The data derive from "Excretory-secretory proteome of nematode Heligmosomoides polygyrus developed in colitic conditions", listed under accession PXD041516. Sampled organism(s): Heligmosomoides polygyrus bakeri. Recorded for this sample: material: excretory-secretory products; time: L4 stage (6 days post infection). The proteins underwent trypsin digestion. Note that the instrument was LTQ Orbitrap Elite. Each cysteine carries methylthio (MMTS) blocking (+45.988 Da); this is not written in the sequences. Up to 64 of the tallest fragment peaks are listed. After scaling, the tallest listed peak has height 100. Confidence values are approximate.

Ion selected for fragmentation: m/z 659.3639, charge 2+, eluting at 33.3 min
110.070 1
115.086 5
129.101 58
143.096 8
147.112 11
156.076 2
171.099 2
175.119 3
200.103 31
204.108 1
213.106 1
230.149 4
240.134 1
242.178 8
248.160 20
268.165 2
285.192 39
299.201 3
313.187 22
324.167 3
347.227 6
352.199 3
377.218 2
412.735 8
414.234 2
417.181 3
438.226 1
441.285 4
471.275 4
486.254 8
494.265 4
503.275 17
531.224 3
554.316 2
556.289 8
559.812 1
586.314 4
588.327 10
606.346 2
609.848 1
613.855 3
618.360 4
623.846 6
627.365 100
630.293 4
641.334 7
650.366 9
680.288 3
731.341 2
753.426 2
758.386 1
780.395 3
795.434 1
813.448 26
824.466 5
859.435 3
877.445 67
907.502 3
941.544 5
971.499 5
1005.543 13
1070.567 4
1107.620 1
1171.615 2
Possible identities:
1. AAGLKPTNAM(ox)VTK - near certain, 99%
Mods: oxidation on M10
Formula: C56H100N16O18S
Theoretical neutral mass: 1316.7122 Da
Precursor error: +0.8 ppm
Organism: Heligmosomoides polygyrus
Observed mass: 1316.713 Da
Residues whose order the peaks leave open: T7-N8
Peak labels:
110.070 1 none
115.086 5 a2
129.101 58 y1-18
143.096 8 none
147.112 11 y1
156.076 2 none
171.099 2 none
175.119 3 none
200.103 31 b3
204.108 1 none
213.106 1 none
230.149 4 y2-18
240.134 1 none
242.178 8 none
248.160 20 y2
268.165 2 none
285.192 39 a4
299.201 3 none
313.187 22 b4
324.167 3 none
347.227 6 y3
352.199 3 none
377.218 2 b8(2+)
412.735 8 b9(2+)
414.234 2 none
417.181 3 none
438.226 1 none
441.285 4 b5
471.275 4 y9-64(2+)
486.254 8 b10(2+)
494.265 4 y4
503.275 17 y9(2+)
531.224 3 int PTNAM(ox)
554.316 2 none
556.289 8 none
559.812 1 y10(2+)
586.314 4 b12(2+)
588.327 10 y11(2+)
606.346 2 none
609.848 1 none
613.855 3 none
618.360 4 none
623.846 6 y12(2+)
627.365 100 parent-64(2+)
630.293 4 int PTNAM(ox)V
641.334 7 none
650.366 9 parent-18(2+)
680.288 3 none
731.341 2 none
753.426 2 b8
758.386 1 none
780.395 3 y7
795.434 1 none
813.448 26 y8-64
824.466 5 b9
859.435 3 y8-18
877.445 67 y8
907.502 3 b10-64
941.544 5 y9-64
971.499 5 b10
1005.543 13 y9
1070.567 4 b11
1107.620 1 b12-64
1171.615 2 b12